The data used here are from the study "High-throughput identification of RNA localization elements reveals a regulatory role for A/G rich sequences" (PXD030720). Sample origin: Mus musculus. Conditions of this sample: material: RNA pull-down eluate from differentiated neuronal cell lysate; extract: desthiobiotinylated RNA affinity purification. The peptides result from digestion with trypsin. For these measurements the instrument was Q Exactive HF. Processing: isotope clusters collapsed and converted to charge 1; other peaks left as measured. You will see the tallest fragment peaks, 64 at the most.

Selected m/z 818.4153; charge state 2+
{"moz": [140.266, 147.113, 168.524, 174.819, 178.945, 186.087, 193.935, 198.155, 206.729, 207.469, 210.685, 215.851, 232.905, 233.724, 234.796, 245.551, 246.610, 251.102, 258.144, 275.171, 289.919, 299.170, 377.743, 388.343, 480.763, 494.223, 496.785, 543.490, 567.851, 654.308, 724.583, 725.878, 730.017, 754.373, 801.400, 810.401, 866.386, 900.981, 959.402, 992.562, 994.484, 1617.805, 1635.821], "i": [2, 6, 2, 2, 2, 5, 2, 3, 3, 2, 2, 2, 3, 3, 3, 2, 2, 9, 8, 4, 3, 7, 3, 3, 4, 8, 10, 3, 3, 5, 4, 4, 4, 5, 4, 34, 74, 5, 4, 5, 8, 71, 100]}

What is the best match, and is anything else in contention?
#1 QGLETLKPDYSEQK [0.99]

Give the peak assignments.
147.113 [y1]; 186.087 [b2]; 258.144 [y2-NH3]; 275.171 [y2]; 299.170 [b3]; 654.308 [y5]; 725.878 [y12++]; 866.386 [y7]; 994.484 [y8]; 1635.821 [precursor]